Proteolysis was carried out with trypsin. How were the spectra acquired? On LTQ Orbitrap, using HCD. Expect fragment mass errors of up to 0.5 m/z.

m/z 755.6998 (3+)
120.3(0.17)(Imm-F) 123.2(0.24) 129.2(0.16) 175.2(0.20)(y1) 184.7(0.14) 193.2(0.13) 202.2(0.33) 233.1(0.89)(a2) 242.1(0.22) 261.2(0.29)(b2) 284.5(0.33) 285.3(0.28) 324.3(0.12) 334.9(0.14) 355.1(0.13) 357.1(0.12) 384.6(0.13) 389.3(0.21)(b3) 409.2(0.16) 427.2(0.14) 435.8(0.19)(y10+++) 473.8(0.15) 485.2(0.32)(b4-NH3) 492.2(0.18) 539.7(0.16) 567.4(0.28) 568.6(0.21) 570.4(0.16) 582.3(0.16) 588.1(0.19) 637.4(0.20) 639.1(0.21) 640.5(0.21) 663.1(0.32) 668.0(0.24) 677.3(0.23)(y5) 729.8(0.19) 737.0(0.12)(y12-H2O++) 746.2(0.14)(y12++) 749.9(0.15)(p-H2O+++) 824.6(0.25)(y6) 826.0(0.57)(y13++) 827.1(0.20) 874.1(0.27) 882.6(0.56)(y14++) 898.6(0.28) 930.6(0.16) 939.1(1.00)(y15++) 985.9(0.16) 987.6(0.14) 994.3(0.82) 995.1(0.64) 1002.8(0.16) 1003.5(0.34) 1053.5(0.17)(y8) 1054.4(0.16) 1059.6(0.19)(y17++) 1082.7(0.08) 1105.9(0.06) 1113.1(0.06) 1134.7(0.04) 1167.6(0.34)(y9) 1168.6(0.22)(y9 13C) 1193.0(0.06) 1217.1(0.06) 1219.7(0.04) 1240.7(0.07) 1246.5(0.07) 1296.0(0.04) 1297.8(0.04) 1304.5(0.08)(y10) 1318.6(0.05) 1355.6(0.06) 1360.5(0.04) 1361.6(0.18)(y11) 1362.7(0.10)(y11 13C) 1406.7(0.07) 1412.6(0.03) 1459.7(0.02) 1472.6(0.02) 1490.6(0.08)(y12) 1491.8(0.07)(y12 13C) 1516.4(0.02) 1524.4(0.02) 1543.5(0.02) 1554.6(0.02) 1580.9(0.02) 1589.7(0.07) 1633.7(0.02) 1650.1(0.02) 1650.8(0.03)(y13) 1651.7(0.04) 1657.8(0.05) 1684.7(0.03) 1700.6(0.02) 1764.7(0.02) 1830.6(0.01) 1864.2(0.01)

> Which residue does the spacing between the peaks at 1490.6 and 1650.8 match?
Delta = 160.2; match: cysteine (C) with carbamidomethylation (residue mass 160.0).

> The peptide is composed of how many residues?
The peptide has 18 residues.

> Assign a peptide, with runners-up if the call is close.
FLQLLC(cam)EGHNNDFQNFLR (0.99)

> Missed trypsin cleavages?
No, none.

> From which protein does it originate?
Ryanodine receptor 3-like isoform X1 (LOC101884734, A0AC58HPX6), residues 3770 to 3787 (shared; other genes: 1).

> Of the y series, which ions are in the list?
y1, y5, y6, y8, y9, y10, y11, y12, y13, y14, y15 and y17.